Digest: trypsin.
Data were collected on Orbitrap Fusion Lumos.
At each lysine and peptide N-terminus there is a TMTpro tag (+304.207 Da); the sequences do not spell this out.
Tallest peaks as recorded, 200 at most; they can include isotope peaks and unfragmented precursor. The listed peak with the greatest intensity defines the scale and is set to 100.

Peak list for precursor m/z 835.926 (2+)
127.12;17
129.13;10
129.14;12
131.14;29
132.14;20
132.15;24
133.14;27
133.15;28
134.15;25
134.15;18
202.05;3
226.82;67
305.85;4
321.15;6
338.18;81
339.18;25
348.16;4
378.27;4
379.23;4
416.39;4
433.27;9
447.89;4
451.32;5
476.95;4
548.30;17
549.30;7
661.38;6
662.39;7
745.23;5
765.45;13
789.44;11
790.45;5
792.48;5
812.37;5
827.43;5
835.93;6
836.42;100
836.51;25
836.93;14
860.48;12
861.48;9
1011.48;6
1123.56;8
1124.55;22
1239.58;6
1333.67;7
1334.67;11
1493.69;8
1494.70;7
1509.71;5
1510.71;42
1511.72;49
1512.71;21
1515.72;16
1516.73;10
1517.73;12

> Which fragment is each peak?
338.18 = y2+ | 1123.56 = y9+ | 433.27 = b1+ | 548.30 = b2+ | 661.38 = b3+ | 789.44 = b4+ | 860.48 = b5+ | 1333.67 = b9+ | 321.15 = y2-NH3+ | 835.93 = parent++ | 127.12 = tag reporter | 129.13 = tag reporter | 129.14 = tag reporter | 131.14 = tag reporter | 132.14 = tag reporter | 132.15 = tag reporter | 133.14 = tag reporter | 133.15 = tag reporter | 134.15 = tag reporter | 134.15 = tag reporter | 339.18 = y2+ iso1 | 549.30 = b2+ iso1 | 790.45 = b4+ iso1 | 861.48 = b5+ iso1

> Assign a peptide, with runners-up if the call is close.
QDIQAWTADYR, high, 99%

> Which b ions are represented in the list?
b1, b2, b3, b4, b5 and b9.

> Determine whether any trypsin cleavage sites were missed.
None.